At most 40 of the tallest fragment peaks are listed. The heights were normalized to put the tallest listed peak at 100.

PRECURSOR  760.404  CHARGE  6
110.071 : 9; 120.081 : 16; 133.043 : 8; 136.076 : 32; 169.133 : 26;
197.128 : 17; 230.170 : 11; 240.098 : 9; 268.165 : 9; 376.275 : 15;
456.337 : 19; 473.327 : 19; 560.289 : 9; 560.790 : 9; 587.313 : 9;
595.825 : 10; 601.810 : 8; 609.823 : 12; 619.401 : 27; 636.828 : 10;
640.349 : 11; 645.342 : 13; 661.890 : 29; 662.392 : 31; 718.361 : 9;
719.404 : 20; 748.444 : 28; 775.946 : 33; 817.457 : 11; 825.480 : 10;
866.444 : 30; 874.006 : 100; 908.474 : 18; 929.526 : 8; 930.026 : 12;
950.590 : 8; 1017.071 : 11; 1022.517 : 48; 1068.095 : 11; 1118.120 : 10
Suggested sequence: [TMT6plex]-LLYEC[Carbamidomethyl]NPVAYIIEQAGGMATTGTQPVLDVK[TMT6plex]PESIHQR, probability 90%
Mods: a TMT 6/10/11-plex tag on the N-terminus, carbamidomethylation on C5 and a TMT 6/10/11-plex tag on K30; Molecular formula: C196[13C]8H328N50[15N]2O61S2; Monoisotopic mass: 4556.3813 Da; Backbone bonds with an ion: 14 of 36; Protein match: Fructose-1,6-bisphosphatase isozyme 2 (Fbp2, P70695); Species: Mus musculus; Stretches of unproven order: L1-L2, P7-A19, G22-Q24, V29-K30, P31-E32, S33-R37
Identified fragments: imm(H) at 110.071, imm(C(cam)) at 133.043, imm(Y) at 136.076, internal PV-CO at 169.133, internal PV at 197.128, whole tag at 230.170, internal PVA at 268.165, b2 at 456.337, b3 at 619.401, y5 at 640.349, y9(2+) at 661.890, y9(2+) M+1 at 662.392, y10(2+) at 719.404, b4 at 748.444, y11(2+) at 775.946, y12(2+) at 825.480, y7 at 866.444, y13(2+) at 874.006, b5 at 908.474, y14-NH3(2+) at 929.526, y14-NH3(2+) M+1 at 930.026, y16(2+) at 1017.071, b6 at 1022.517, y18(2+) at 1118.120

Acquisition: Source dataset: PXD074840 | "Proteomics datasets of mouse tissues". The material is from Mus musculus. Conditions of this sample: strain: C57BL/6N; sex: male and female mixed in TMT set. The protein sample was treated with trypsin for digestion. MS instrument: Orbitrap Exploris 240 | fragmentation: HCD.